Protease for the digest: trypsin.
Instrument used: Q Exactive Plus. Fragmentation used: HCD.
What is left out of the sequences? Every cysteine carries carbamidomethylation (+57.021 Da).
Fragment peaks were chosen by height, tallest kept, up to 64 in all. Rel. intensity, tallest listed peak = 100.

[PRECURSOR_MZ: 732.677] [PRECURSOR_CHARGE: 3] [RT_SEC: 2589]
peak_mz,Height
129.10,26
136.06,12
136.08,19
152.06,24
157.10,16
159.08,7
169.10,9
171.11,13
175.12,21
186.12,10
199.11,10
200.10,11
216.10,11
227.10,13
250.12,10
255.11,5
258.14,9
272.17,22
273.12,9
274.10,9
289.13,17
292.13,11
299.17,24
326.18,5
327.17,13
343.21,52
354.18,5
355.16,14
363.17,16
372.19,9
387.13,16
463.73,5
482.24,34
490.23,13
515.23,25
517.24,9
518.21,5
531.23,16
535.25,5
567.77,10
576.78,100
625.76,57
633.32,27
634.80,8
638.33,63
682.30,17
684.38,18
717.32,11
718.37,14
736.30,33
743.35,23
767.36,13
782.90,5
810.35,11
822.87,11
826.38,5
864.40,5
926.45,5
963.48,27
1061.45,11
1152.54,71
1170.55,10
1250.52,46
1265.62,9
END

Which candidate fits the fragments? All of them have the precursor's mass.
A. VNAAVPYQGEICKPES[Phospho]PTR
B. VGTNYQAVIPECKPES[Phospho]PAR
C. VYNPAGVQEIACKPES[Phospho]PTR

The answer is VGTNYQAVIPECKPES[Phospho]PAR, option B. Matched b and y fragment ions: 2 for A, 12 for B and 2 for C.

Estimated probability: 99%
Fragment matches:
y_1	175.12
y_3	343.21
y_6	736.30
y_7	864.40
y_10	1250.52
y_10^2+	625.76
y_11^2+	682.30
y_13^2+	767.36
b_2	157.10
b_3	258.14
b_4	372.19
b_5	535.25
y_3-NH3	326.18
y_6-H3PO4	638.33
y_8-H3PO4	926.45
y_8-H3PO4^2+	463.73
y_10-H3PO4	1152.54
y_10-H3PO4^2+	576.78
y_11-H3PO4	1265.62
y_11-H3PO4^2+	633.32
y_13-H3PO4^2+	718.37
y_14-NH3^2+	822.87
b_4-H2O	354.18
b_4-NH3	355.16
b_5-H2O	517.24
b_7-NH3	717.32
a_2	129.10
GT internal	159.08
PA internal	169.10
AV internal	171.11
PE-CO internal	199.11
QA internal	200.10
TN internal	216.10
PE internal	227.10
GTN-H2O internal	255.11
GTN internal	273.12
CK internal	289.13
YQ internal	292.13
QAV internal	299.17
YQA internal	363.17
PEC internal	387.13
PECK internal	515.23
immonium Y	136.08